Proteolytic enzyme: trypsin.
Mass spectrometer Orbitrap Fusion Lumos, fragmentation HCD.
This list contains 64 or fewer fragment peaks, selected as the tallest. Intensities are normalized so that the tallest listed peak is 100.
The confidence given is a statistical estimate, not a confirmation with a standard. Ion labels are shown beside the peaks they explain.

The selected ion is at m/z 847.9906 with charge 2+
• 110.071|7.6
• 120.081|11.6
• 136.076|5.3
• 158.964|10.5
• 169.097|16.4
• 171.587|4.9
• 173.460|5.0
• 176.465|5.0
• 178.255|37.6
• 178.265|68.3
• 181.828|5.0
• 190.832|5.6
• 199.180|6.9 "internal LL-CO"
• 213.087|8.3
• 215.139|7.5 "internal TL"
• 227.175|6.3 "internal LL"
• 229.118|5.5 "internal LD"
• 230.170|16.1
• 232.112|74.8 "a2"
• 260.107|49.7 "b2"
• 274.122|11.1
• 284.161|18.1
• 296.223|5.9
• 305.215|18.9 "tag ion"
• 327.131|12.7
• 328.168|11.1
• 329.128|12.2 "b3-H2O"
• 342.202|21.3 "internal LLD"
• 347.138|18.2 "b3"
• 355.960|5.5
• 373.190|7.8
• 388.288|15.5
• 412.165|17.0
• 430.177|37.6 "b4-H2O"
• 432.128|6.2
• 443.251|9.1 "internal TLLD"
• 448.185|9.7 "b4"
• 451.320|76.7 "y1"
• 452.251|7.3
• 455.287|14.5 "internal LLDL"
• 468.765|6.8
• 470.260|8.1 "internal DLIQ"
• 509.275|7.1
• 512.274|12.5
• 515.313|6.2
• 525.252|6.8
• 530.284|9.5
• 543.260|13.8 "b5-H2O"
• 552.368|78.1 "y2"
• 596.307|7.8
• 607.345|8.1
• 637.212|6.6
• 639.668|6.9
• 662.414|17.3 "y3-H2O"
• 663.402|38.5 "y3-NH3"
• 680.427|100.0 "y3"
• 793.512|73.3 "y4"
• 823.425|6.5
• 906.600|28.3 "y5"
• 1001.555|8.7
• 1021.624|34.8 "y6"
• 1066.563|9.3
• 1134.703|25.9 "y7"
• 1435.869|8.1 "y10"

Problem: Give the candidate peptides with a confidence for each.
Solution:
#1 C[+57.0215]VSTLLDLIQTK[+304.2071] [99%]